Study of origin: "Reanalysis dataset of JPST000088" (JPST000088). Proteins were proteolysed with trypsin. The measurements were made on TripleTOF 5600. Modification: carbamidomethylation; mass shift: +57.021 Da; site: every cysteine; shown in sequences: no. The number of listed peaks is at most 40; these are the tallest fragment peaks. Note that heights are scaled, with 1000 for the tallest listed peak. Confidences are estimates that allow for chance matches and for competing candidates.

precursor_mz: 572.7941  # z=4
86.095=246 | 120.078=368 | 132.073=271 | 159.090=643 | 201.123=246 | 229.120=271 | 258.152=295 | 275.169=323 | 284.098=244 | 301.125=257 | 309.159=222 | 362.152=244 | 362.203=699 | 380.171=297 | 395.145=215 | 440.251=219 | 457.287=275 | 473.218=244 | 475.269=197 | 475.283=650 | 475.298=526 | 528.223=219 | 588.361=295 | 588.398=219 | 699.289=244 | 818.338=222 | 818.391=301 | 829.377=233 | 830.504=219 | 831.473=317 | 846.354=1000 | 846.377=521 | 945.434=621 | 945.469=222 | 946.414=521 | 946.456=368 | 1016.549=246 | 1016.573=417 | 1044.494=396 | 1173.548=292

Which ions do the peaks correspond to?
  846.354 b7
  362.203 y3
  475.283 y4
  159.090 imm(W)
  945.434 b8
  1044.494 b9
  120.078 imm(F)
  275.169 y2
  380.171 b3
  588.361 y5
  1173.548 b10
  229.120 int. VE
  201.123 int. LS
  86.095 imm(L/I)
  1016.549 y8
  362.152 b3-H2O
  473.218 b8++
  699.289 b6
  528.223 int. QHFD

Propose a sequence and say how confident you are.
NQHFDGFVVEVWNQLLSQK - 0.99

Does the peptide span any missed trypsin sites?
None.

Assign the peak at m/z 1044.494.
The signal at m/z 1044.494 is annotated b9: the first 9 residues (NQHFDGFVV), charge 1+.

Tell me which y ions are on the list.
y2, y3, y4, y5 and y8.